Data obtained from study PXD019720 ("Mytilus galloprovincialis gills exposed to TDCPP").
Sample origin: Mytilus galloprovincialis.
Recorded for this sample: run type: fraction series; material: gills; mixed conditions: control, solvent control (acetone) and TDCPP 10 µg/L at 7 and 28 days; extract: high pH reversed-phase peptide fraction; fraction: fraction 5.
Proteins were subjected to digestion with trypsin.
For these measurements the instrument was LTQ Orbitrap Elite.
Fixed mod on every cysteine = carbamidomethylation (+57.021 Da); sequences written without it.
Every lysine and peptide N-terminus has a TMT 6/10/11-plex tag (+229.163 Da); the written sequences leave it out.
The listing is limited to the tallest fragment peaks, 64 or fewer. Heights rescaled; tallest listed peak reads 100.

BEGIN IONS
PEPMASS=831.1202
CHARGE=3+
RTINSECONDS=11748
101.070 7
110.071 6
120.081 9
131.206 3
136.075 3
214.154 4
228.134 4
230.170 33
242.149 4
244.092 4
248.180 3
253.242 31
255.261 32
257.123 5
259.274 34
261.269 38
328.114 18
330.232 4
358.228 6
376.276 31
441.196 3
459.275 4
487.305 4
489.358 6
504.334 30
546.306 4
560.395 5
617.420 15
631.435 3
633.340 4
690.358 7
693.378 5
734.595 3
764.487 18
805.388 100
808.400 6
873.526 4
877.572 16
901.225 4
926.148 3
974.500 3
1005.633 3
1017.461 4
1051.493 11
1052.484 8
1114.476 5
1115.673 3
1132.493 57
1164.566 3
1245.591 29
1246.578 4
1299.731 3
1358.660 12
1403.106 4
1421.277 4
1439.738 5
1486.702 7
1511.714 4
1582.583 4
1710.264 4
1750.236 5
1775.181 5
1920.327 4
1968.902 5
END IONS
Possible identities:
- QTSSGDPN(deam)DLIQQLFIQK, 98%
Molecular formula: C104[13C]8H181N25[15N]2O36 | Theoretical neutral mass: 2490.3372 Da | Explained intensity: 62% | Protein's organism: Mytilus galloprovincialis | Order taken from the database: P7-N8
Matched peaks: 805.39 is b6; 1132.49 is b9; 230.17 is whole tag; 376.28 is y1; 504.33 is y2; 1245.59 is b10; 764.49 is y4; 328.11 is DPN(deam) internal; 877.57 is y5; 617.42 is y3; 1358.66 is b11; 120.08 is immonium F; 101.07 is immonium Q; 690.36 is b5; 1486.70 is b12; 358.23 is b1; 1114.48 is b9-H2O; 257.12 is QQ internal; 459.28 is b2; 487.31 is y2-NH3; 1017.46 is b8; 214.15 is IQ-CO internal; 546.31 is b3; 330.23 is a1; 633.34 is b4; 242.15 is IQ internal; 441.20 is PN(deam)DL internal; 1005.63 is y6